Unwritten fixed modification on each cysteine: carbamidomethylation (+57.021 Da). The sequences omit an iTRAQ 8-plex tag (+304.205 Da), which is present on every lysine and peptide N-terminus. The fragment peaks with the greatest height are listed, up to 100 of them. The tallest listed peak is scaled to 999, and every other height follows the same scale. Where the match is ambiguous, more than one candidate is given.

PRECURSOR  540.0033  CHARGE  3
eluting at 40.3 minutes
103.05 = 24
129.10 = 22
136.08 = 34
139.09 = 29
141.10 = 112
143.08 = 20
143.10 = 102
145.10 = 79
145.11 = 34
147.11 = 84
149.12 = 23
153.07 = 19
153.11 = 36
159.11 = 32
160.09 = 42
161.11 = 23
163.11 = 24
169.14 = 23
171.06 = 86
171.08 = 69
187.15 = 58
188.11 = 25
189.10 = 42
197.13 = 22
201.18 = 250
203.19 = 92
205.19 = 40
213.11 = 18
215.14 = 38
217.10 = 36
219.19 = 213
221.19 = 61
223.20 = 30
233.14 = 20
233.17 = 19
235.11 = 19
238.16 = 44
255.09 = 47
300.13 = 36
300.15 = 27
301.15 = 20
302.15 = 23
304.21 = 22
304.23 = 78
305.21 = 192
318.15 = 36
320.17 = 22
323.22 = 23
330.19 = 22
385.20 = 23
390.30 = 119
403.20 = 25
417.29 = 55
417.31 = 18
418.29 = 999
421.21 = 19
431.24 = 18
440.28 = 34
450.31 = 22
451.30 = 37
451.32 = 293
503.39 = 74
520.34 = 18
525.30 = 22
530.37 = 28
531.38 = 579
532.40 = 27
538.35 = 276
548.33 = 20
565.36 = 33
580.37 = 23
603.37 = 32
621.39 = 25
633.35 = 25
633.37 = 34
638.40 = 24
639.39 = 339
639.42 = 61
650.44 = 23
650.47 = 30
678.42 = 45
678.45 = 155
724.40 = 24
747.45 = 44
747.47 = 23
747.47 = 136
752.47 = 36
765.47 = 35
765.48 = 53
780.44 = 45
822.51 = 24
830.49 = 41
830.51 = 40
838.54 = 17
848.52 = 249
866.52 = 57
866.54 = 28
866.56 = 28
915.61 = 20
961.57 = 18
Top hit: LIFSTITSK 99%
Molecular formula: C61[13C]14H128N16[15N]2O20; Matched intensity: 51%; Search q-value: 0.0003; Taxon: Mus musculus; Order taken from the database: none
Peak assignments: y1 451.32, y2 538.35, y3 639.39, b1 418.29, b2 531.38, b3 678.45, b4 765.48, b5 866.54, y2-18 520.34, y3-18 621.39, b4-18 747.47, b5-18 848.52, a1 390.30, a2 503.39, internal-TI 215.14, tag ion 305.21

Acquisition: Sample source (organism): Mus musculus. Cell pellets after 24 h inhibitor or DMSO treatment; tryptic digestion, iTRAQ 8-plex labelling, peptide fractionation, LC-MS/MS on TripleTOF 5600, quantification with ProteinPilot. Recorded for this sample: material: cultured fibroblast cells; time: 24 h treatment; medium: DMEM with 10% fetal bovine serum; mixed in run: normal NIH-3T3 and Ras-transformed NIH-3T3 cells treated with vehicle (DMSO), geldanamycin, PU-H71 or pochoxime A. The digest was prepared with trypsin. Instrument of acquisition: TripleTOF 5600.